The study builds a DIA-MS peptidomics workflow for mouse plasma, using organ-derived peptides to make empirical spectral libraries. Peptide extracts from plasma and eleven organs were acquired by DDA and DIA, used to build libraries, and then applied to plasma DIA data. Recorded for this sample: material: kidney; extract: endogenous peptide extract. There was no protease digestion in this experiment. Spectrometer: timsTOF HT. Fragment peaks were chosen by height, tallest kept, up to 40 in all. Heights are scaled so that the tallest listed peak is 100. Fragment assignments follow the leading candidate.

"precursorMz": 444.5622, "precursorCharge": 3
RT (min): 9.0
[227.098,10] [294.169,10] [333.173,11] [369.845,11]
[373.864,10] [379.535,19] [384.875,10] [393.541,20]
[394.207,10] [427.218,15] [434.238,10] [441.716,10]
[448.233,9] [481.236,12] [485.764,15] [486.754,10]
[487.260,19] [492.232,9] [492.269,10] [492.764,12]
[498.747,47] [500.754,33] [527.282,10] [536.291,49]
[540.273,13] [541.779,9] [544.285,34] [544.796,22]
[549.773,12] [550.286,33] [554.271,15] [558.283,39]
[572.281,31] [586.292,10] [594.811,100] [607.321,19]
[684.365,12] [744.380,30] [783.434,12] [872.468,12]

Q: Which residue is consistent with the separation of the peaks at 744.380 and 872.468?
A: Gap: 128.088 | Match: lysine (K) | Residue mass: 128.095

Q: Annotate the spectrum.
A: y5 607.321 | y6 +H 744.380 | y7 +K 872.468 | y9++ +SQ 544.285 | y10++ +T 594.811 | b8++ 498.747 | b9++ +F 572.281 | y10-NH3++ 586.292

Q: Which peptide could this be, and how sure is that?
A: (ac)-TTSQKHRDFVA
Reliability: 99%